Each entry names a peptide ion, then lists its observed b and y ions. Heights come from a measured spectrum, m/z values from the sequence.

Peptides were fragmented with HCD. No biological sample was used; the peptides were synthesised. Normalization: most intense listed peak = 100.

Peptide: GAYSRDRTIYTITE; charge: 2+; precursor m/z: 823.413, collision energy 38
<pre>
peak 129.066 I=13 [b2]
peak 148.060 I=53 [y1]
peak 249.108 I=100 [y2]
peak 292.129 I=19 [b3]
peak 379.161 I=7 [b4]
peak 403.699 I=27 [b7++]
peak 454.223 I=21 [b8++]
peak 510.765 I=16 [b9++]
peak 535.262 I=18 [b5]
peak 592.296 I=17 [b10++]
peak 642.820 I=57 [b11++]
peak 650.289 I=65 [b6]
peak 699.362 I=25 [b12++]
peak 749.886 I=23 [b13++]
peak 759.383 I=47 [y12++]
peak 806.390 I=11 [b7]
peak 996.536 I=46 [y8]
peak 1111.563 I=21 [y9]
</pre>

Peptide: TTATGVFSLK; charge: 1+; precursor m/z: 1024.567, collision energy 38
<pre>
peak 147.113 I=71 [y1]
peak 203.103 I=28 [b2]
peak 260.197 I=57 [y2]
peak 274.140 I=25 [b3]
peak 347.229 I=68 [y3]
peak 375.187 I=15 [b4]
peak 432.209 I=37 [b5]
peak 494.297 I=100 [y4]
peak 531.277 I=19 [b6]
peak 593.366 I=11 [y5]
peak 650.387 I=13 [y6]
peak 751.435 I=11 [y7]
</pre>

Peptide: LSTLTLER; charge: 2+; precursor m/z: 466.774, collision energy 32
<pre>
peak 175.119 I=22 [y1]
peak 201.123 I=21 [b2]
peak 259.650 I=1 [y4++]
peak 302.171 I=3 [b3]
peak 304.162 I=10 [y2]
peak 316.192 I=3 [y5++]
peak 417.246 I=22 [y3]
peak 518.293 I=99 [y4]
peak 631.377 I=52 [y5]
peak 732.425 I=100 [y6]
peak 819.457 I=89 [y7]
</pre>

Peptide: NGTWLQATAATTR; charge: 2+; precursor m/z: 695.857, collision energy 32
<pre>
peak 172.072 I=10 [b2]
peak 175.119 I=6 [y1]
peak 273.119 I=23 [b3]
peak 276.167 I=4 [y2]
peak 377.214 I=7 [y3]
peak 410.220 I=1 [y8++]
peak 448.251 I=10 [y4]
peak 459.199 I=4 [b4]
peak 519.289 I=14 [y5]
peak 572.283 I=3 [b5]
peak 620.336 I=30 [y6]
peak 691.373 I=63 [y7]
peak 700.341 I=1 [b6]
peak 771.378 I=1 [b7]
peak 819.432 I=100 [y8]
peak 932.516 I=71 [y9]
peak 1118.595 I=36 [y10]
peak 1219.643 I=3 [y11]
</pre>

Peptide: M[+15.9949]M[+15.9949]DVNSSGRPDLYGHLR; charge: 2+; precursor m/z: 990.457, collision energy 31
<pre>
peak 175.119 I=28 [y1]
peak 288.203 I=4 [y2]
peak 482.283 I=7 [y4]
peak 509.173 I=3 [b4]
peak 592.320 I=6 [y10++]
peak 635.836 I=8 [y11++]
peak 645.347 I=3 [y5]
peak 679.352 I=4 [y12++]
peak 736.374 I=7 [y13++]
peak 758.431 I=69 [y6]
peak 785.908 I=100 [y14++]
peak 843.421 I=14 [y15++]
peak 916.939 I=6 [y16++]
peak 970.510 I=22 [y8]
peak 1010.403 I=3 [b9]
peak 1222.483 I=9 [b11]
</pre>

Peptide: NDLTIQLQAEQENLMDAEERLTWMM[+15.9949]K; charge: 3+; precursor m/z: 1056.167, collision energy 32
<pre>
peak 147.113 I=10 [y1]
peak 230.077 I=100 [b2]
peak 343.161 I=94 [b3]
peak 425.189 I=19 [y3]
peak 444.209 I=57 [b4]
peak 611.268 I=12 [y4]
peak 892.412 I=11 [y14++]
peak 956.934 I=12 [y15++]
peak 1085.484 I=18 [y17++]
peak 1110.543 I=12 [y8]
peak 1121.003 I=30 [y18++]
peak 1185.032 I=20 [y19++]
peak 1239.586 I=41 [y9]
peak 1241.574 I=22 [y20++]
peak 1305.604 I=13 [y21++]
peak 1310.623 I=35 [y10]
peak 1362.146 I=13 [y22++]
peak 1412.669 I=13 [y23++]
peak 1425.650 I=20 [y11]
peak 1556.691 I=20 [y12]
</pre>

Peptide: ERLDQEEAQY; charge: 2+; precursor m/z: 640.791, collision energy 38
<pre>
peak 182.081 I=44 [y1]
peak 286.151 I=14 [b2]
peak 310.140 I=5 [y2]
peak 321.664 I=2 [b5++]
peak 381.177 I=1 [y3]
peak 386.185 I=4 [b6++]
peak 399.235 I=5 [b3]
peak 450.707 I=2 [b7++]
peak 486.225 I=2 [b8++]
peak 514.262 I=88 [b4]
peak 642.321 I=43 [b5]
peak 771.363 I=76 [b6]
peak 900.406 I=100 [b7]
peak 971.443 I=25 [b8]
peak 1099.501 I=10 [b9]
</pre>

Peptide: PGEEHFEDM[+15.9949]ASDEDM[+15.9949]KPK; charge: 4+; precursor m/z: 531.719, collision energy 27
<pre>
peak 147.113 I=16 [y1]
peak 155.081 I=11 [b2]
peak 244.166 I=39 [y2]
peak 260.152 I=30 [y4++]
peak 275.616 I=28 [b5++]
peak 284.124 I=7 [b3]
peak 317.665 I=19 [y5++]
peak 349.151 I=12 [b6++]
peak 372.261 I=9 [y3]
peak 382.186 I=32 [y6++]
peak 413.167 I=8 [b4]
peak 413.672 I=20 [b7++]
peak 439.700 I=15 [y7++]
peak 471.185 I=55 [b8++]
peak 483.216 I=19 [y8++]
peak 519.296 I=16 [y4]
peak 525.550 I=29 [y13+++]
peak 544.703 I=100 [b9++]
peak 550.226 I=42 [b5]
peak 580.222 I=55 [b10++]
peak 623.738 I=19 [b11++]
peak 634.323 I=39 [y5]
peak 649.766 I=26 [y11++]
peak 676.272 I=62 [y17+++]
peak 681.251 I=56 [b12++]
peak 714.287 I=9 [y12++]
peak 763.365 I=29 [y6]
peak 787.821 I=18 [y13++]
peak 803.286 I=16 [b14++]
peak 878.392 I=39 [y7]
peak 965.424 I=18 [y8]
</pre>

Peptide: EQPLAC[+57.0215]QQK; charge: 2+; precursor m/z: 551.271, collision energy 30
<pre>
peak 147.113 I=7 [y1]
peak 258.108 I=18 [b2]
peak 275.171 I=2 [y2]
peak 403.230 I=6 [y3]
peak 422.721 I=79 [y7++]
peak 563.261 I=12 [y4]
peak 634.298 I=31 [y5]
peak 747.382 I=11 [y6]
peak 844.435 I=100 [y7]
</pre>

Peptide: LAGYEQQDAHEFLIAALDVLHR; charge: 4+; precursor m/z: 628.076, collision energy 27
<pre>
peak 175.119 I=5 [y1]
peak 185.128 I=42 [b2]
peak 242.150 I=8 [b3]
peak 262.669 I=4 [y4++]
peak 312.178 I=9 [y2]
peak 320.182 I=3 [y5++]
peak 376.724 I=7 [y6++]
peak 405.213 I=2 [b4]
peak 412.243 I=6 [y7++]
peak 425.262 I=13 [y3]
peak 447.761 I=10 [y8++]
peak 504.303 I=8 [y9++]
peak 511.956 I=1 [y13+++]
peak 524.330 I=11 [y4]
peak 534.256 I=2 [b5]
peak 535.635 I=5 [y14+++]
peak 560.846 I=1 [y10++]
peak 573.977 I=1 [y15+++]
peak 616.664 I=3 [y16+++]
peak 621.773 I=2 [b11++]
peak 639.357 I=30 [y5]
peak 659.350 I=9 [y17+++]
peak 695.307 I=13 [b12++]
peak 698.901 I=2 [y12++]
peak 702.364 I=23 [y18+++]
peak 751.849 I=20 [b13++]
peak 752.441 I=13 [y6]
peak 756.718 I=13 [y19+++]
peak 767.430 I=3 [y13++]
peak 775.726 I=100 [y20+++]
peak 799.405 I=45 [y21+++]
peak 802.949 I=2 [y14++]
peak 808.391 I=5 [b14++]
peak 823.478 I=18 [y7]
peak 843.910 I=7 [b15++]
peak 860.462 I=6 [y15++]
peak 879.428 I=3 [b16++]
peak 894.516 I=22 [y8]
peak 924.492 I=6 [y16++]
peak 988.521 I=4 [y17++]
peak 1053.042 I=3 [y18++]
peak 1120.684 I=1 [y10]
peak 1389.607 I=2 [b12]
</pre>

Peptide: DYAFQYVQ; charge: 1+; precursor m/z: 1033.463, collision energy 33
<pre>
peak 147.076 I=24 [y1]
peak 246.145 I=12 [y2]
peak 279.098 I=66 [b2]
peak 350.135 I=100 [b3]
peak 409.208 I=3 [y3]
peak 497.203 I=18 [b4]
peak 625.262 I=8 [b5]
peak 788.325 I=7 [b6]
peak 887.393 I=1 [b7]
</pre>